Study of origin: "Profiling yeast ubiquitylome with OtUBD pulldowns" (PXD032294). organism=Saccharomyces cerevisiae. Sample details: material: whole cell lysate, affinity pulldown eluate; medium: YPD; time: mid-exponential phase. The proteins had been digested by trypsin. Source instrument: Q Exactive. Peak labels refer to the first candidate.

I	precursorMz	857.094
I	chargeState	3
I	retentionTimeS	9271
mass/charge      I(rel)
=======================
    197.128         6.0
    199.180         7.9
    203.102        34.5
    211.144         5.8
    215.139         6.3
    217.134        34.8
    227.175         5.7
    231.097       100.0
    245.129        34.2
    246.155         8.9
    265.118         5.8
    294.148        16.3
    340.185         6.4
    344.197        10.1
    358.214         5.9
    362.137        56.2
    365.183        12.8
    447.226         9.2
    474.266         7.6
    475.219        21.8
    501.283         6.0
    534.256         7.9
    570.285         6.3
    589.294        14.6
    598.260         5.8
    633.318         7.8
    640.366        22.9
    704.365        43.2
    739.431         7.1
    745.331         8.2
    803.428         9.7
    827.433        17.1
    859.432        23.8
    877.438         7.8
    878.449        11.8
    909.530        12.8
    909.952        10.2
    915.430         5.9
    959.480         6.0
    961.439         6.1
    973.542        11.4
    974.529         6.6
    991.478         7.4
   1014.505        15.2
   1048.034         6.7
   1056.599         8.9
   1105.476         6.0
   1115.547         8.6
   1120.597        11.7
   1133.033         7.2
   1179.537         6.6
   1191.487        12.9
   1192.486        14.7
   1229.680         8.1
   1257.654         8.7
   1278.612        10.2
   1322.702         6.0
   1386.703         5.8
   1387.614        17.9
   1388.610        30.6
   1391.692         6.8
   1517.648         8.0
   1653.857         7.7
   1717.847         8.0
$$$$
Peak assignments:
294.148	y2
365.183	y3
704.365	y6
803.428	y7
973.542	y9
1120.597	y10
1257.654	y11
1386.703	y12
1717.847	y15
859.432	y15^2+
909.952	y16^2+
991.478	y17^2+
1048.034	y18^2+
231.097	b2
362.137	b3
475.219	b4
589.294	y5-H2O
640.366	y6-CH4SO
739.431	y7-CH4SO
909.530	y9-CH4SO
1056.599	y10-CH4SO
1322.702	y12-CH4SO
1653.857	y15-CH4SO
827.433	y15-CH4SO^2+
959.480	y17-CH4SO^2+
570.285	b5-H2O
203.102	a2
447.226	a4
197.128	int. VP
199.180	int. LL-CO
211.144	int. PL
217.134	int. ML-CO
227.175	int. LL
245.129	int. ML
265.118	int. YT
340.185	int. PLE
358.214	int. MLL
598.260	int. PAYEH
745.331	int. PAYEHF
Likeliest peptide: TEMLLYTPAYEHFGIVPLEAM[Oxidation]K
Certainty: almost certain
Elemental formula: C119H181N25O34S2; Calculated monoisotopic mass: 2568.2644 Da; Explained intensity: 72%; Bonds covered: 14 of 21; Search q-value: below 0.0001; Neutral mass: 2568.260 Da; Residues the ladder does not order: T1-E2, P8-Y10, G14-I15, P17-E19, M21-K22